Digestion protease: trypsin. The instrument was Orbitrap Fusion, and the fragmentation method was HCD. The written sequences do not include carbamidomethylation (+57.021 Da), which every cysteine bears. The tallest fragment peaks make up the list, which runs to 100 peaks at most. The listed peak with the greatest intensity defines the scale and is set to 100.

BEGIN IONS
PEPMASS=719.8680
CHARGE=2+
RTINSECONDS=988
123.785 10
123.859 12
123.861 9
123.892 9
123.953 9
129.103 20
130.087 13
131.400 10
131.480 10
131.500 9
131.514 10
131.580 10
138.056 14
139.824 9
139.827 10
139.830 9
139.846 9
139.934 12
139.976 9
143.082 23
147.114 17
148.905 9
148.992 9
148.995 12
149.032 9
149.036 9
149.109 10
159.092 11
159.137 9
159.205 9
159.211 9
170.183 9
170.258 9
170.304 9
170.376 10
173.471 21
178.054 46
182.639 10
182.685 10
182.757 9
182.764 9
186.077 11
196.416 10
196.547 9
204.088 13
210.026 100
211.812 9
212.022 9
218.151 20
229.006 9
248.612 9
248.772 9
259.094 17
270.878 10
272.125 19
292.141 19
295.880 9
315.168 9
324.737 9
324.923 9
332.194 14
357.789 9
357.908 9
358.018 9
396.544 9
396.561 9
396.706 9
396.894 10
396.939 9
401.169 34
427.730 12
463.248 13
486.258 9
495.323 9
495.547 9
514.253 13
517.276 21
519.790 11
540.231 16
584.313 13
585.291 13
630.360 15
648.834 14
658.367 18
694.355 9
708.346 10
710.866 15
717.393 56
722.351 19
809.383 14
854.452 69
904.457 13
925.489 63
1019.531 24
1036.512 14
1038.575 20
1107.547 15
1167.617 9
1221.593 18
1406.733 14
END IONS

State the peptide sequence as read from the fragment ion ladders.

Converting the precursor at m/z 719.8680 (2+) to neutral mass gives 1437.721 Da.

y ions read from the C-terminal end; the starting point is water plus a proton (19.018):
y1 147.114: +128.096 = K
y2 218.151: +71.037 = A
y3 332.194: +114.043 = N
y5 517.276: +185.082 = a gap, perhaps A + N, or G + Q
y6 630.360: +113.084 = L/I
y7 717.393: +87.033 = S
y8 854.452: +137.059 = H
y9 925.489: +71.037 = A
y10 1038.575: +113.086 = L/I
y11 1167.617: +129.042 = E
The last y ion falls 271.11 short of MH+, which corresponds to a gap, perhaps D + R

b series, N-terminal end first, starting from the mass of a proton (1.007):
b2 143.082: +142.075 = a mass that would fit A + A
b3 272.125: +129.043 = E
b4 401.169: +129.044 = E
b5 514.253: +113.084 = L/I
b6 585.291: +71.038 = A
b7 722.351: +137.060 = H
b8 809.383: +87.032 = S
b10 1036.512: +227.129 = a gap, perhaps A + R, or L/I + N, or Q + V
b11 1107.547: +71.035 = A
b12 1221.593: +114.046 = N
Delta (MH+ - H2O - last b): 199.13 = a gap, perhaps A + K

Given the precursor mass, the b ion at 1036.512 and the y ion at 517.276 break bonds that are 114.05 apart: N

What the steps support is (142.075 Da)EELAHSLNANAK; they leave the rest open. I and L are not distinguished.

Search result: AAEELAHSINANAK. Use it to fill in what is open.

The gap of 142.075 is AA, calculated 142.074.
Peptide mass: 1437.721 Da (calculated).

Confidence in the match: 99%
Assigned peaks:
129.103,y1-18
130.087,y1-17
143.082,b2
147.114,y1
218.151,y2
259.094,internal-EE
272.125,b3
315.168,y3-17
332.194,y3
401.169,b4
427.730,y8^2
463.248,y9^2
486.258,a5
514.253,b5
517.276,y5
519.790,y10^2
584.313,y11^2
585.291,b6
630.360,y6
648.834,y12^2
694.355,a7
710.866,p-18^2
717.393,y7
722.351,b7
809.383,b8
854.452,y8
904.457,b9-18
925.489,y9
1036.512,b10
1038.575,y10
1107.547,b11
1167.617,y11
1221.593,b12